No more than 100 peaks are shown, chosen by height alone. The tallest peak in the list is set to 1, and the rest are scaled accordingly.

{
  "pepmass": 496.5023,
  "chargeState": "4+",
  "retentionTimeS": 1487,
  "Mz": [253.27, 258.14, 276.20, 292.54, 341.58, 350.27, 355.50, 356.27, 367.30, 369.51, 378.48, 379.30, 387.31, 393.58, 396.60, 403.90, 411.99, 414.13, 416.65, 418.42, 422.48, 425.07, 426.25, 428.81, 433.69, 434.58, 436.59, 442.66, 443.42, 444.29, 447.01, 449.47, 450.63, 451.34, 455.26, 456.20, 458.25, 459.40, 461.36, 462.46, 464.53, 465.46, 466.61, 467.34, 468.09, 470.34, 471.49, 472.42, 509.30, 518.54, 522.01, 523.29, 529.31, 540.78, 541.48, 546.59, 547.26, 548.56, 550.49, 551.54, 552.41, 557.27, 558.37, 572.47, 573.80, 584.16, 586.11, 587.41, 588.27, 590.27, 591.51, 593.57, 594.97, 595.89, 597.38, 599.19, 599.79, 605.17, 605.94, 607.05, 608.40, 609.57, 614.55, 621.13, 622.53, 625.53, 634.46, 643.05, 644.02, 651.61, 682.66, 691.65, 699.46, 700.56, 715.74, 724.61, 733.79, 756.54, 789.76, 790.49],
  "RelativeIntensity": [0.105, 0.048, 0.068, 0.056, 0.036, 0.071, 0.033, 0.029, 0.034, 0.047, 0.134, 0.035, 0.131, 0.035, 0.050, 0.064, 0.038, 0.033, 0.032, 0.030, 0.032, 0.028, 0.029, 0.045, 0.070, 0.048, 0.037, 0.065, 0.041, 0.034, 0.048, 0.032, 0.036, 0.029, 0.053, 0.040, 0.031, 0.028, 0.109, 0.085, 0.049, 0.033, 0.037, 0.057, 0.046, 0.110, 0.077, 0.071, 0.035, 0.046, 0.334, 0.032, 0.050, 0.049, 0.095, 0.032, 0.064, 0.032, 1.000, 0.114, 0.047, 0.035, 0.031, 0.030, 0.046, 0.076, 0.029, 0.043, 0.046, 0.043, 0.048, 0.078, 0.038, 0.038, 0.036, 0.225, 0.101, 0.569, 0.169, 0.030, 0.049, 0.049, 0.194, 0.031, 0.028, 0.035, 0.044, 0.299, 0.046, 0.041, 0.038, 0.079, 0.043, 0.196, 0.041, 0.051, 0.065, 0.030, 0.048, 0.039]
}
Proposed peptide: [+57.0215]-IRQEDGQGPRPSSIEEK (uncertain) or IRQE[+57.0215]DGQGPRPSSIEEK (outside chance)
Same sequence; the site is what is uncertain.
Precursor neutral mass: 1981.980 Da
Peak annotations, taking the likeliest candidate: 378.48 b6 2+, 455.26 b3, 522.01 y9 2+, 550.49 y10 2+, 584.16 b4, 605.17 y5, 614.55 y11 2+, 643.05 y12 2+, 700.56 y13 2+

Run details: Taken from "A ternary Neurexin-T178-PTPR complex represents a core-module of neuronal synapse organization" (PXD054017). Species listed for the study: Mus musculus and Rattus norvegicus. Sample conditions: material: brain membrane fraction; treatment: affinity purification with anti-RTN4R; method: Orbitrap Elite, CID top10. The digest was prepared with trypsin. Fragment m/z values are accurate only to about 0.5.